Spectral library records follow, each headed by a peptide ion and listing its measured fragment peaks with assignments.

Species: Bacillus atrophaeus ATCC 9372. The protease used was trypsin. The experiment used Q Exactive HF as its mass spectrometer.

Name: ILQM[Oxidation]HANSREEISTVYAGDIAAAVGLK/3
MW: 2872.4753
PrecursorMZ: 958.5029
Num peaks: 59
199.180 149 a2
213.469 81
227.174 85 b2
235.107 126 int(YA)
255.483 79
317.217 213 y3
355.234 213 b3
416.287 253 y4
486.263 81
487.320 132 y5
558.362 146 y6
559.883 75
629.398 225 y7
663.314 321 b11^2
687.850 92
719.856 276 b12^2
742.484 161 y8
755.372 107
763.378 171 b13^2
772.891 150
773.039 97
773.397 164
791.886 87
795.883 220
804.893 529 b14-H2O^2
813.895 235 b14^2
822.909 102
842.417 103
849.931 138
854.430 444 b15-H2O^2
857.496 151 y9
863.425 191 b15^2
875.410 103
914.529 668 y10
915.512 247
935.944 116 b16-H2O^2
937.480 244
937.836 135
944.954 252 b16^2
948.474 142
948.944 157
980.484 165 b17^2
985.565 684 y11
1035.005 134
1066.498 291 b19^2
1082.552 118 y21^2
1083.558 122
1107.987 92
1118.070 193 y22^2
1148.628 999 y12
1186.601 233 y23^2
1187.117 135
1229.601 135 b23^2
1247.681 113 y13
1325.163 105
1348.721 109 y14
1435.766 141 y15
2234.714 96
2526.907 101
Reliability: high

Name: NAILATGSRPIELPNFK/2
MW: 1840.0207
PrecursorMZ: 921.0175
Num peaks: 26
129.102 212 y1-H2O
147.113 146 y1
158.092 152 a2
186.087 535 b2
218.932 134
233.127 141
294.181 285 y2
299.170 740 b3
359.168 197 int(PNF)
412.256 177 b4
441.190 116
505.274 999 y4
521.989 137
587.765 117
618.364 182 y5
912.506 239 p-NH3^2
957.533 197 y8
1038.568 134
1223.670 396 b12
1336.750 741 b13
1341.689 138
1358.748 224 y12
1359.719 215
1429.750 353
1542.845 368 y14
1548.819 132
Reliability: high

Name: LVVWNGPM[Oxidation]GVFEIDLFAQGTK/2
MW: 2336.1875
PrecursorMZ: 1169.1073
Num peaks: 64
185.164 202 a2
200.140 59
213.160 599 b2
258.125 54
258.160 73 int(VW-CO)
286.155 175 int(VW)
301.128 85 int(WN)
303.424 71
305.181 286 y3
312.228 326 b3
394.208 58
400.197 115 int(VWN)
401.188 90
415.231 54 y4-H2O
416.214 107 y4-NH3
430.210 67
433.239 167 y4
458.208 52
470.314 67 a4
498.304 119 b4
504.276 364 y5
513.279 65
555.222 103
612.350 99 b5
651.346 287 y6
652.338 138 b6-NH3
669.368 77 b6
741.300 98
764.429 290 y7
831.443 49
834.915 152 y15^2
835.907 104
840.377 52
863.427 147 y16^2
879.458 399 y8
921.449 51
953.443 72 b9-NH3
992.538 296 y9
1005.470 93
1013.482 62 y18^2
1013.984 99 y18^2 iso1
1052.528 55 b10-NH3
1121.585 246 y10
1128.575 68
1160.571 63 p-NH3^2
1250.625 56 y11-H2O
1268.651 999 y11
1367.707 120 y12
1368.714 126 y12 iso1
1424.740 327 y13
1426.716 86
1441.682 66
1604.859 147
1605.827 148
1661.861 254
1668.820 243 y15
1725.858 340 y16
1727.831 171
1775.863 93
1776.875 130
1822.853 71 y17-NH3
1839.857 130
1851.861 50
2025.977 51 y18
Reliability: high